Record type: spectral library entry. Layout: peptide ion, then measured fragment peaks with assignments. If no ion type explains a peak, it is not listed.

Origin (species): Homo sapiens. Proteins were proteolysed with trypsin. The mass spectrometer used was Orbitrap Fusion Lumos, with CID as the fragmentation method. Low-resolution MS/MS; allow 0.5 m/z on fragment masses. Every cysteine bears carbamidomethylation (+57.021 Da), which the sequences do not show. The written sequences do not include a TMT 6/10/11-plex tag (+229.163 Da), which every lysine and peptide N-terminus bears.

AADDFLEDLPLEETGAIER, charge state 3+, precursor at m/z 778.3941
304.26 13 = y2
417.33 19 = y3
469.25 11 = b3-H2O
488.32 21 = y4
489.30 9 = y4 13C
545.36 51 = y5
546.35 15 = y5 13C
549.01 18 = y10-H2O^2
553.94 39 = b8^2
558.00 100 = y10^2
601.56 7 = b9-H2O^2
610.30 22 = b9^2
614.55 11 = y11^2
646.45 16 = y6
659.08 11 = b10^2
749.40 26 = b5
750.32 12 = b5 13C
844.74 15 = b13^2
862.57 21 = b6
863.60 10 = b6 13C
895.17 56 = b14^2
904.53 15 = y8
905.39 10 = y8 13C
914.68 53 = b15-H2O^2
923.90 20 = y16^2 or b15^2
959.20 60 = b16^2
991.60 9 = b7
1015.81 54 = b17^2
1096.55 11 = y10-H2O
1106.51 51 = b8
1107.55 30 = b8 13C
1114.57 78 = y10
1115.53 58 = y10 13C
1219.59 99 = b9
1220.59 60 = b9 13C
Estimated probability: 0.99

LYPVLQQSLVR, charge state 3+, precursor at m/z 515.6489
175.17 8 = y1
274.22 16 = y2
365.83 24 = y6^2
387.31 14 = y3
408.36 74 = b5^2
422.39 64 = y7^2
474.34 71 = y4
509.69 10 = precursor-H2O^3
536.36 17 = b7^2
570.95 12 = b8-H2O^2
579.88 22 = b8^2
584.40 7 = y5-H2O
585.39 9 = b3-H2O or y5-NH3
602.42 48 = y5
627.51 32 = b9-H2O^2
636.55 13 = b9^2
686.08 42 = b10^2
702.48 100 = b4
703.48 14 = b4 13C
713.43 6 = y6-NH3
730.44 41 = y6
731.42 8 = y6 13C
815.57 27 = b5
843.56 23 = y7
Estimated probability: 0.99

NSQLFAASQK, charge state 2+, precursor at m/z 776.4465
344.29 8 = b1
376.33 19 = y1
413.29 5 = b2-H2O
504.32 11 = y2
559.38 14 = b3
574.41 6 = y3-NH3
591.31 31 = y3
645.54 7 = y4-NH3
662.52 24 = y4
672.46 25 = b4
733.41 34 = y5
767.68 100 = precursor-H2O^2
791.51 6 = a5
819.48 21 = b5
880.56 27 = y6
881.71 7 = y6 13C
890.54 23 = b6
961.56 23 = b7
1048.57 10 = b8
1121.73 12 = y8
1176.62 11 = b9
1208.68 20 = y9
Estimated probability: 0.99

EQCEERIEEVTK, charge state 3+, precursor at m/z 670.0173
376.38 13 = y1
477.43 17 = y2
487.40 7 = b2
531.29 21 = b6^2
552.36 16 = y7^2
576.50 14 = y3
587.73 9 = b7^2
616.98 100 = y8^2
647.52 12 = b3
652.38 40 = b8^2
664.33 22 = precursor-H2O^3
705.41 17 = y4
706.51 10 = y4 13C
716.84 21 = b9^2
761.44 6 = y10^2
766.60 6 = b10^2
776.36 47 = b4
777.37 8 = b4 13C
825.57 10 = y11^2
905.39 14 = b5
947.60 7 = y6
Estimated probability: 0.99

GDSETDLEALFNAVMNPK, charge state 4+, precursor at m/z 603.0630
294.32 5 = y3^2
359.73 6 = y4^2
376.35 13 = y1
444.85 3 = y6^2
473.40 45 = y2
489.43 3 = b3
501.91 17 = y7^2
538.93 60 = b8^2
574.44 83 = b9^2
575.47 100 = y8^2
587.44 13 = y3
588.61 5 = y3 13C
618.38 6 = b4
631.01 50 = b10^2
667.63 42 = y10^2
704.59 17 = b11^2
718.47 11 = y4
732.16 32 = y11^2
796.80 13 = b13^2
834.43 21 = b6
835.40 5 = b6 13C
912.17 11 = b15^2
947.48 5 = b7
1147.52 6 = b9
Estimated probability: 0.99

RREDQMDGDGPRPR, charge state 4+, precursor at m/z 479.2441
271.89 13 = b2^2
291.78 100 = y5^2
377.86 11 = y7^2
393.85 24 = b4^2
564.98 17 = y10^2
580.82 15 = b7^2 or b13^3
666.84 64 = b9^2
Estimated probability: 0.99